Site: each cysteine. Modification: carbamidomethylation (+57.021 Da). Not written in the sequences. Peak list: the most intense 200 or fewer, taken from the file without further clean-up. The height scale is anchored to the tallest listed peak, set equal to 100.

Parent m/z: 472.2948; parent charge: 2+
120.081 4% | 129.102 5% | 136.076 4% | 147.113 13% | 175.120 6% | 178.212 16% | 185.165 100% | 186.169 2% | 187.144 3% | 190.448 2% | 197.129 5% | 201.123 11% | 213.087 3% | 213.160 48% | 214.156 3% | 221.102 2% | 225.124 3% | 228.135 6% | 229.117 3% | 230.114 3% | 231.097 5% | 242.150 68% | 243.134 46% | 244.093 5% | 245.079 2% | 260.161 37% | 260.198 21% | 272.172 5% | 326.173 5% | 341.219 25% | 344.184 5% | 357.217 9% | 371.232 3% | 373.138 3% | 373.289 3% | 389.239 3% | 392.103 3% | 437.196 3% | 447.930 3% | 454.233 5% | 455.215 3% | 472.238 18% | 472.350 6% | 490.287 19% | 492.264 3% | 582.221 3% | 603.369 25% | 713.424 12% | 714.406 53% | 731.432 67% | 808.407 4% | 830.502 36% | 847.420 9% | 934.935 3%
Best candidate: IVQLTELK, probability 99%
Molecular formula: C43H78N10O13
Calculated mass: 942.5750 Da
Bond coverage: 7 of 7
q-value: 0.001
Matched peaks:
129.102 y1-H2O+
147.113 y1+
185.165 a2+
186.169 a2+ isotope
213.087 internal TE-H2O
213.160 b2+
214.156 internal QL-CO
225.124 internal EL-H2O
228.135 internal VQ
231.097 internal TE
242.150 internal QL
243.134 internal EL
260.198 y2+
326.173 internal LTE-H2O
341.219 b3+
344.184 internal LTE
357.217 y6-H2O++
371.232 y3-H2O+
389.239 y3+
472.238 internal QLTE
490.287 y4+
603.369 y5+
713.424 y6-H2O+
714.406 y6-NH3+
731.432 y6+
830.502 y7+

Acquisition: Species listed for the study: Spodoptera frugiperda and Trichoplusia ni. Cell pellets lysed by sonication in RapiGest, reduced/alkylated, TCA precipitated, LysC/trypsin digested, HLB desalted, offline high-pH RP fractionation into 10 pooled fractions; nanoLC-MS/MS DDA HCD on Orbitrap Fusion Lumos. The proteins underwent trypsin digestion. The software merged each recognised isotope cluster into one peak at charge 1.